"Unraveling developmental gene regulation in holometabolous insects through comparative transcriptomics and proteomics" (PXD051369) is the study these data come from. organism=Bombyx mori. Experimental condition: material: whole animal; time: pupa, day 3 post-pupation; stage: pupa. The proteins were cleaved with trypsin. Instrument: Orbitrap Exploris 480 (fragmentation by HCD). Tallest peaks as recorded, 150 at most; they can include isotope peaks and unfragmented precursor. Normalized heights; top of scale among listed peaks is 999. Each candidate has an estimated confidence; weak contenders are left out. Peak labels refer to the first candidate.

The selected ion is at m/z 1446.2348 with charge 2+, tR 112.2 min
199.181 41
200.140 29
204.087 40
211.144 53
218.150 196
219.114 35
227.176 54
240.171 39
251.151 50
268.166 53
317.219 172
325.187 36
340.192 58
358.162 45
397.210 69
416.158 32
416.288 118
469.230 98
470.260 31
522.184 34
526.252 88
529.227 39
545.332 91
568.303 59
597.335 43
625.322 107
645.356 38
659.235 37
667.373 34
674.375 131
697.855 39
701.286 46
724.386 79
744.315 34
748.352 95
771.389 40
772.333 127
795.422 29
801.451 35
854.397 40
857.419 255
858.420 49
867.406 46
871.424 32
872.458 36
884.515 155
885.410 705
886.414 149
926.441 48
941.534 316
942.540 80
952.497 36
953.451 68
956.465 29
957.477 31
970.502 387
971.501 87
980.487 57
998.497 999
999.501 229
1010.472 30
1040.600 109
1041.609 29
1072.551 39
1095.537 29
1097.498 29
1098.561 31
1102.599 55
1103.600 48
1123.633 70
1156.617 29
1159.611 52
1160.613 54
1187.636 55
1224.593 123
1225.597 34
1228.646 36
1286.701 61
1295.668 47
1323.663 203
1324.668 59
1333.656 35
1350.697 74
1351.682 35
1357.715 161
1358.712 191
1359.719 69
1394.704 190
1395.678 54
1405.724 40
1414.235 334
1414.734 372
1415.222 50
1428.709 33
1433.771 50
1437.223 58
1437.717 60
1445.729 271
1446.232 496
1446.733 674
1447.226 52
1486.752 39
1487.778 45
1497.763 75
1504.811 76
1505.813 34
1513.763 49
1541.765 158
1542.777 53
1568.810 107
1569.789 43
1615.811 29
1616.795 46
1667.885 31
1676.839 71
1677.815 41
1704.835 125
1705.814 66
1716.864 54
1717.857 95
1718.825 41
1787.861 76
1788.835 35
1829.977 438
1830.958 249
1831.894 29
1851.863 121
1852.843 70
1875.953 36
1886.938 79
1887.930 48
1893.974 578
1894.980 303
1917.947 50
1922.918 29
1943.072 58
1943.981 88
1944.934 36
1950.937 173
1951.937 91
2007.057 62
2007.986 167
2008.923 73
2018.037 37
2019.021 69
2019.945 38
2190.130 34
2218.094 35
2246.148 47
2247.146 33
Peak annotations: 218.15 y2 +AK | 317.22 y3 +V | 416.29 y4 +V | 545.33 y5 +E | 674.38 y6 +E | 884.52 y8 +PI | 941.53 y9 +G | 1040.60 y10 +V | 1187.64 y11 +M[Oxidation] | 1350.70 y12 +Y | 1497.76 y13 +F | 1568.81 y14 +A | 1667.89 y15 +V | 1893.97 y17 +PE | 2007.06 y18 +L | 227.18 b2 +IL | 470.26 b5 +AGD | 748.35 b7 +YD | 885.41 b8 +H | 998.50 b9 +L | 1224.59 b11 +PE | 1323.66 b12 +V | 1394.70 b13 +A | 697.86 b13 2+ | 1541.77 b14 +F | 771.39 b14 2+ | 1704.84 b15 +Y | 1851.86 b16 +M[Oxidation] | 926.44 b16 2+ | 1950.94 b17 +V | 2218.09 b20 +GPI | 200.14 y2-H2O | 1123.63 y11-CH4SO | 1286.70 y12-CH4SO | 1433.77 y13-CH4SO | 1504.81 y14-CH4SO | 1829.98 y17-CH4SO | 1875.95 y17-H2O | 867.41 b8-H2O | 980.49 b9-H2O | 1787.86 b16-CH4SO | 1886.94 b17-CH4SO | 199.18 a2 | 857.42 a8 | 970.50 a9 | 1295.67 a12 | 1676.84 a15 | 1414.24 p-CH4SO 2+ | 1437.22 p-H2O 2+ | 1446.23 p 2+ | 211.14 internal-LP | 219.11 internal-AF | 251.15 internal-HL | 268.17 internal-GPI | 358.16 internal-EEV | 397.21 internal-PEVA | 416.16 internal-YDH | 469.23 internal-PIEE | 568.30 internal-PIEEV | 667.37 internal-PIEEVV | 858.42 a8 isotope | 886.41 b8 isotope | 942.54 y9 isotope | 971.50 a9 isotope | 999.50 b9 isotope | 1041.61 y10 isotope | 1225.60 b11 isotope | 1324.67 b12 isotope | 1414.73 p-CH4SO 2+ isotope | 1437.72 p-H2O 2+ isotope | 1446.73 p 2+ isotope | 1447.23 p 2+ 2nd isotope | 1505.81 y14-CH4SO isotope | 1542.78 b14 isotope | 1887.93 b17-CH4SO isotope | 1894.98 y17 isotope | 1951.94 b17 isotope
Best hit: ILAGDYDHLPEVAFYM[Oxidation]VGPIEEVVAK (confidence 99%)
PTMs: oxidation on M16
Mass error: +3.0 ppm
Matched intensity: 72%
Backbone bonds with an ion: 18 of 25
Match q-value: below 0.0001
Order taken from the database: A3-D5, Y6-D7, P10-E11, P19-I20, A25-K26